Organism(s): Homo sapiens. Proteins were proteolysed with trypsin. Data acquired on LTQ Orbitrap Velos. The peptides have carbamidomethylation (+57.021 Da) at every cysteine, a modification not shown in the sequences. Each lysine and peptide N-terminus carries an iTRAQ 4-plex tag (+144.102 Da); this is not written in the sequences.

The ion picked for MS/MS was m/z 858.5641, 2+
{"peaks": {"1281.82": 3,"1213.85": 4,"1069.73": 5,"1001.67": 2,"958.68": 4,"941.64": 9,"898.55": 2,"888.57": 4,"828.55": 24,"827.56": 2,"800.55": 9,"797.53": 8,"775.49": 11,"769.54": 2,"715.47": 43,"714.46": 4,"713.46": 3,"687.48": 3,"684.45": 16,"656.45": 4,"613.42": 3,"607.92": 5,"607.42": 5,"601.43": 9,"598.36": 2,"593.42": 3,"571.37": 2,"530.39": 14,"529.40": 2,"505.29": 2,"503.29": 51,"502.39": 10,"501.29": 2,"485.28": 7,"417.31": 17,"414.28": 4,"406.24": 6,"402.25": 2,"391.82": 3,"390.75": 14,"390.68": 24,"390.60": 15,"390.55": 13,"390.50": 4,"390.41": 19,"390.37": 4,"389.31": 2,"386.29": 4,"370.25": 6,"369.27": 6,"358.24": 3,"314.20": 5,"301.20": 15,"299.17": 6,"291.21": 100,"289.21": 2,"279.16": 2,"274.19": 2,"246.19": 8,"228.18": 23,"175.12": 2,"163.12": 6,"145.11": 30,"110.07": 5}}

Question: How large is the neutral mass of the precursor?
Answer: 1715.114 Da; that is (m/z − 1.00728) times 2.

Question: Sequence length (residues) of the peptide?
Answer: A total of 10 residues.

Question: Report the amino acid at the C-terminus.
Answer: The residue is lysine (K).

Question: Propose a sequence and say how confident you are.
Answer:
  KIANLLKPDK - 99%

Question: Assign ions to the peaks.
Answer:
| m/z | ion |
|---|---|
| 145.11 | tag ion |
| 274.19 | y1-NH3 |
| 291.21 | y1 |
| 299.17 | int(IAN) |
| 370.25 | int(KP) |
| 386.29 | int(LK) |
| 389.31 | a1 |
| 406.24 | y2 |
| 417.31 | b1 |
| 485.28 | y3-H2O |
| 502.39 | a2 |
| 503.29 | y3 |
| 530.39 | b2 |
| 601.43 | b3 |
| 607.42 | b7^2+ |
| 607.92 | b7^2+ iso1 |
| 713.46 | b9^2+ |
| 715.47 | b4 |
| 775.49 | y4 |
| 800.55 | a5 |
| 828.55 | b5 |
| 888.57 | y5 |
| 941.64 | b6 |
| 1281.82 | y9-H2O |

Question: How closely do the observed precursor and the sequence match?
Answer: We calculate m/z 858.5651, so the error is -1.2 ppm.

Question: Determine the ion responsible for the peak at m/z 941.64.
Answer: The ion b6 gives the peak at m/z 941.64; it corresponds to the first 6 residues (KIANLL), charge 1+.

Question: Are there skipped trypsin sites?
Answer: The peptide has 1, after K1.